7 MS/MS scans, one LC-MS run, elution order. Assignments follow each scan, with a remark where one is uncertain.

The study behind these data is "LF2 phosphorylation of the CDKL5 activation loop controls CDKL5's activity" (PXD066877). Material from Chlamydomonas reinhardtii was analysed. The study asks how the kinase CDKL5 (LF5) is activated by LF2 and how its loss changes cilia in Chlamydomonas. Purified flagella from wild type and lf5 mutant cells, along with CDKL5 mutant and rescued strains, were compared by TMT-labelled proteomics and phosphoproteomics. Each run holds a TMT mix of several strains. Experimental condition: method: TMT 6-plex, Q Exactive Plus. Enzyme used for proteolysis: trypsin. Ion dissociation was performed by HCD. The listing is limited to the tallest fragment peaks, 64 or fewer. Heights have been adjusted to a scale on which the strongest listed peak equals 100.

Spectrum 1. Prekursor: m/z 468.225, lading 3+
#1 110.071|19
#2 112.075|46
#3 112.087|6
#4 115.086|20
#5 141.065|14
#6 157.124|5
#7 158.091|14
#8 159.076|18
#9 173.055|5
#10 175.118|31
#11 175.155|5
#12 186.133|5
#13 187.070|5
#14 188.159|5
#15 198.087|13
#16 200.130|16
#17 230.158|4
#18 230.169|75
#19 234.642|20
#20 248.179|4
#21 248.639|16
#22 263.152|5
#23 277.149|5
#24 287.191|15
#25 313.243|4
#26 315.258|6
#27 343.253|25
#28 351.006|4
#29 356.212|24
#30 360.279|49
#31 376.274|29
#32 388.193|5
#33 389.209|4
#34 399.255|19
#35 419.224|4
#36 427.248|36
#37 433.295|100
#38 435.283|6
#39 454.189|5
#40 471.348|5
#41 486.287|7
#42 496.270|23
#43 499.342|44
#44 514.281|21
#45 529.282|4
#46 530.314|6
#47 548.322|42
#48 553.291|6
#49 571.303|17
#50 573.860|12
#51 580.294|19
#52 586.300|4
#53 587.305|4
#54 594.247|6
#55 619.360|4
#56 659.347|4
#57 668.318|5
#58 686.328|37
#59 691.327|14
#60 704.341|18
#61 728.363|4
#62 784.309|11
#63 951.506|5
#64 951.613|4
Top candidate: [+229.1629]-GS[+79.9663]ASGDADGK[+229.1629], probability 99%
Formula: C48[13C]8H94N13[15N]2O24P | Bond coverage: 6 of 9 | Protein's organism: Chlamydomonas reinhardtii
Fragment matches:
433.295  y2
230.169  whole tag
548.322  y3
686.328  b6-H3PO4
427.248  b3-H3PO4
376.274  y1
356.212  b2-H3PO4
514.281  b4-H3PO4
571.303  b5-H3PO4
287.191  b1
784.309  b6
594.247  b4-H2O
530.314  y3-H2O
454.189  b2
619.360  y4

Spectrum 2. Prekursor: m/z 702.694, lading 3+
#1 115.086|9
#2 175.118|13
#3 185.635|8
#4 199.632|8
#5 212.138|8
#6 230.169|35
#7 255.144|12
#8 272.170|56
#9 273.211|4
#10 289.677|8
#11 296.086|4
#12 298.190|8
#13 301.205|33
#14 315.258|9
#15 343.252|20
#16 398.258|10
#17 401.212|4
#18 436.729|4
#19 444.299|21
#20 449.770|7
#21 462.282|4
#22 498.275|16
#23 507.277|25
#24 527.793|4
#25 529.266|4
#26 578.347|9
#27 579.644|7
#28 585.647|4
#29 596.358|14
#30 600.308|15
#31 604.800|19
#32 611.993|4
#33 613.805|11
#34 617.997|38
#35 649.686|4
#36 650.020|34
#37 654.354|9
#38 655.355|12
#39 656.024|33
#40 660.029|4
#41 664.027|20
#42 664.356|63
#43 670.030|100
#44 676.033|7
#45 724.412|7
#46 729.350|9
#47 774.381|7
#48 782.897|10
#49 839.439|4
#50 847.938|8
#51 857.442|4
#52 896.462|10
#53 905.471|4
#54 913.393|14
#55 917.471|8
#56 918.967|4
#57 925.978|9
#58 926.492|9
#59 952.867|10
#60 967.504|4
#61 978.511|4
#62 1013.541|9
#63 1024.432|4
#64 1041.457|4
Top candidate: [+229.1629]-LTPGSGRDS[+79.9663]PTAASARPR, probability 30%; alternatively [+229.1629]-LTPGSGRDSPTAAS[+79.9663]ARPR, probability 30%; alternatively [+229.1629]-LTPGS[+79.9663]GRDSPTAASARPR, probability 20%; alternatively [+229.1629]-LTPGSGRDSPT[+79.9663]AASARPR, probability 10%
Positional isomers that this scan does not fully resolve.
Protein's organism: Chlamydomonas reinhardtii
Fragment matches under the best match:
670.030  precursor-H3PO4³⁺
272.170  y2
230.169  whole tag
507.277  b8²⁺
444.299  b2
343.252  b1
498.275  b8-H2O²⁺
175.118  y1
255.144  y2-NH3
782.897  y16-H3PO4²⁺
1013.541  b8
315.258  a1
724.412  b6-H2O
449.770  b7²⁺

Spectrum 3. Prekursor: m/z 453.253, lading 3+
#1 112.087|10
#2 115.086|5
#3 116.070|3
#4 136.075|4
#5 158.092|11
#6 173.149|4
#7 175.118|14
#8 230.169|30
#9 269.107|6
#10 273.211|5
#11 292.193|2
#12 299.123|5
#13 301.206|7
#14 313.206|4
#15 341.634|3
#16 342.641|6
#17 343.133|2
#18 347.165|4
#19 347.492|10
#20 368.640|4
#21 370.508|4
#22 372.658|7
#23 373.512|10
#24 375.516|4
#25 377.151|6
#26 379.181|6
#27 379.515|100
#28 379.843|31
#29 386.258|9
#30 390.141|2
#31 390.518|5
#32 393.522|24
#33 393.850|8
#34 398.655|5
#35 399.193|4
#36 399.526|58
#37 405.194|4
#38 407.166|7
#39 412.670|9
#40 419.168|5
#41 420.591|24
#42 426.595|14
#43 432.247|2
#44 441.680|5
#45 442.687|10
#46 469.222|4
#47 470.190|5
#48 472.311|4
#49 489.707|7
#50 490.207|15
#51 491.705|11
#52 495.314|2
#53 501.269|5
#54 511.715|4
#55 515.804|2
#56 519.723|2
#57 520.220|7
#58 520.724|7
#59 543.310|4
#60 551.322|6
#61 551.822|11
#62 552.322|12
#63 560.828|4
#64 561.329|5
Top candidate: [+229.1629]-AMS[+79.9663]IK[+229.1629]GGR, probability 90%
Formula: C49[13C]8H103N14[15N]2O17PS | Bond coverage: 3 of 7 | Protein's organism: Chlamydomonas reinhardtii
Fragment matches:
230.169  whole tag
420.591  precursor-H3PO4³⁺
175.118  y1
158.092  y1-NH3
112.087  imm R-NH3
301.206  b1
273.211  a1
501.269  b3-H3PO4
432.247  b2

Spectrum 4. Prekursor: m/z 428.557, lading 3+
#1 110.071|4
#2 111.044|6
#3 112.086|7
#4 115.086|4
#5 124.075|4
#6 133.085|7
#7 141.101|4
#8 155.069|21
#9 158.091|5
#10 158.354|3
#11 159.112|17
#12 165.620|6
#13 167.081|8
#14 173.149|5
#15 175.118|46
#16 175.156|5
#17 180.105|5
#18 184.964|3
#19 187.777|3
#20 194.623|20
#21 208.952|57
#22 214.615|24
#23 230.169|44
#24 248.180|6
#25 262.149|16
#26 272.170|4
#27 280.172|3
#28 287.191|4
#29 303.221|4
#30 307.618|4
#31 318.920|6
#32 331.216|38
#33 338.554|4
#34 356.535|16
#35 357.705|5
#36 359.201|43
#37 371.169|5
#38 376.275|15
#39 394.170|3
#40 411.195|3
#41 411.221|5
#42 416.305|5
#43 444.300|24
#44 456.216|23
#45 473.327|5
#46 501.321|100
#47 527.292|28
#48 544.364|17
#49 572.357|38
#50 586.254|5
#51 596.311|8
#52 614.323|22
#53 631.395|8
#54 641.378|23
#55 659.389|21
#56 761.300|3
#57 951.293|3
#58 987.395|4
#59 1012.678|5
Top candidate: [+229.1629]-TLGASVS[+79.9663]PSR, probability 99%
Formula: C48[13C]4H92N14[15N]O20P | Bond coverage: 8 of 9 | Protein's organism: Chlamydomonas reinhardtii
Fragment matches:
501.321  b3
175.118  y1
230.169  whole tag
359.201  y3
572.357  b4
331.216  b1
527.292  y5-H3PO4
214.615  y4-H3PO4²⁺
444.300  b2
641.378  b5-H2O
614.323  y6-H3PO4
659.389  b5
544.364  a4
262.149  y2
631.395  a5
112.086  imm R-NH3
416.305  a2
473.327  a3
158.091  y1-NH3
180.105  y3²⁺
303.221  a1

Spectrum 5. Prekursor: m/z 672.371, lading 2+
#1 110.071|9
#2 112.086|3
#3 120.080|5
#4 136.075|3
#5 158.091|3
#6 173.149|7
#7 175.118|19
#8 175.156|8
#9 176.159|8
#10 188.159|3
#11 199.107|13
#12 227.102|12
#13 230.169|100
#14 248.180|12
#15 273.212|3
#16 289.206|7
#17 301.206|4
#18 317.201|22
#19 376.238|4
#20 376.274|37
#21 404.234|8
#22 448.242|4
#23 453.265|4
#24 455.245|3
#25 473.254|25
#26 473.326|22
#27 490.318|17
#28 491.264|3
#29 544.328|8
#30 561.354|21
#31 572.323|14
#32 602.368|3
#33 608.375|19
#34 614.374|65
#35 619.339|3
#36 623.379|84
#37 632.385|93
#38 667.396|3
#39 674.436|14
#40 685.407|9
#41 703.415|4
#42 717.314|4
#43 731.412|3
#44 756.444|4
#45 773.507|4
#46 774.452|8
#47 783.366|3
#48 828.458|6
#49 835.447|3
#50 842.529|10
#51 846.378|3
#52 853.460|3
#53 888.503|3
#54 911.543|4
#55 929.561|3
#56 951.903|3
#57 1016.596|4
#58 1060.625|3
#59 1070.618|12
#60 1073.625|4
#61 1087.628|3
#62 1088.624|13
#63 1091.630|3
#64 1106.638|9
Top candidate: [+229.1629]-SSS[+79.9663]VLANK[+229.1629], probability 99%
Formula: C49[13C]8H101N12[15N]2O20P | Bond coverage: 7 of 7 | Protein's organism: Chlamydomonas reinhardtii
Fragment matches:
230.169  whole tag
623.379  precursor-H3PO4²⁺
376.274  y1
473.254  b3-H3PO4
317.201  b1
561.354  y3
490.318  y2
572.323  b4-H3PO4
674.436  y4
842.529  y6-H3PO4
685.407  b5-H3PO4
544.328  y3-NH3
404.234  b2
289.206  a1
773.507  y5
376.238  a2
756.444  b6-H3PO4
929.561  y7-H3PO4

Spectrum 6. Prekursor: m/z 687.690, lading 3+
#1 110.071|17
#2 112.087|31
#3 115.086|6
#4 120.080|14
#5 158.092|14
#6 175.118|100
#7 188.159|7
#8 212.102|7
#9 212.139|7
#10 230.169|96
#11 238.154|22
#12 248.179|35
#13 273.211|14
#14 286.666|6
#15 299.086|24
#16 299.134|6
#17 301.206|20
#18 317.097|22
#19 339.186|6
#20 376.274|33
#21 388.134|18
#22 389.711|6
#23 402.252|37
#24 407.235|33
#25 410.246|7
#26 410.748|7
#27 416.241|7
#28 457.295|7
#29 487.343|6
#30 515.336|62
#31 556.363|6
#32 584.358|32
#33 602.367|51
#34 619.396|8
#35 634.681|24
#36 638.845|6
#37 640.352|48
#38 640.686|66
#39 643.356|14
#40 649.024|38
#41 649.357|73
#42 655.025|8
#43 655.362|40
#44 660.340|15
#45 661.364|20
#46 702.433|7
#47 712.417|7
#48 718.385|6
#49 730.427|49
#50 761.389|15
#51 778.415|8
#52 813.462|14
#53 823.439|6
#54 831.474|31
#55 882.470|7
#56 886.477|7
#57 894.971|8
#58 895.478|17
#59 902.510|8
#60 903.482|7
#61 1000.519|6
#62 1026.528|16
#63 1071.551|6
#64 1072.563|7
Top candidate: [+229.1629]-ATLSQTAT[+79.9663]SLTSTTGRR, probability 55%; alternatively [+229.1629]-ATLSQTATS[+79.9663]LTSTTGRR, probability 45%
Positional isomers that this scan does not fully resolve.
Protein's organism: Chlamydomonas reinhardtii
Fragment matches under the best match:
175.118  y1
230.169  whole tag
515.336  b3
602.367  b4
730.427  b5
402.252  b2
584.358  b4-H2O
831.474  b6
112.087  imm R-NH3
301.206  b1
895.478  b16-H3PO4²⁺+i
660.340  y6-NH3
761.389  y7-NH3
273.211  a1
813.462  b6-H2O
158.092  y1-NH3
902.510  b7
894.971  b16-H3PO4²⁺
778.415  y7
655.025  precursor-H3PO4³⁺
712.417  b5-H2O
702.433  a5
339.186  y6²⁺
389.711  y7²⁺
487.343  a3
286.666  y5-H2O²⁺

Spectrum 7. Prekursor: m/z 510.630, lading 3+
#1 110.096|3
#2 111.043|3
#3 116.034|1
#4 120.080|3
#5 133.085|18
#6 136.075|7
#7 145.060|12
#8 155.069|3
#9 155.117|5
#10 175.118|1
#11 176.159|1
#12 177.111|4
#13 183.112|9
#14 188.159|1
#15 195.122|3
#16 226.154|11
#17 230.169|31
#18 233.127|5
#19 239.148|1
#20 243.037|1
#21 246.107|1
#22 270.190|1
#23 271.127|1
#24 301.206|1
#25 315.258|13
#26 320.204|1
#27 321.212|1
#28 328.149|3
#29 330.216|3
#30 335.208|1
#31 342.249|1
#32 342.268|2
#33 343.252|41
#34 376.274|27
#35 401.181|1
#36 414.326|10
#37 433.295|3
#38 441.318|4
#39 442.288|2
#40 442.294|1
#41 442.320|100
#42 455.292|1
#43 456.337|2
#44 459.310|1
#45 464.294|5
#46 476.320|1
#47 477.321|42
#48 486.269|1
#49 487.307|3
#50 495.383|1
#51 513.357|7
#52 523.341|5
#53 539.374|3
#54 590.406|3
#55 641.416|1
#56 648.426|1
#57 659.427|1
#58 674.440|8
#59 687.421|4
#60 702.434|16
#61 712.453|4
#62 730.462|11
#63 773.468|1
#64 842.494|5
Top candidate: [+229.1629]-LVPYAS[+79.9663]LTK[+229.1629], probability 99%
Formula: C63[13C]8H119N12[15N]2O20P | Bond coverage: 8 of 8 | Protein's organism: Chlamydomonas reinhardtii
Fragment matches:
442.320  b2
477.321  y2
343.252  b1
230.169  whole tag
376.274  y1
702.434  b4
315.258  a1
730.462  y5-H3PO4
414.326  a2
674.440  a4
136.075  imm Y
842.494  b6-H3PO4
539.374  b3
330.216  y4-H3PO4²⁺
590.406  y3
659.427  y4-H3PO4
459.310  y2-H2O
773.468  b5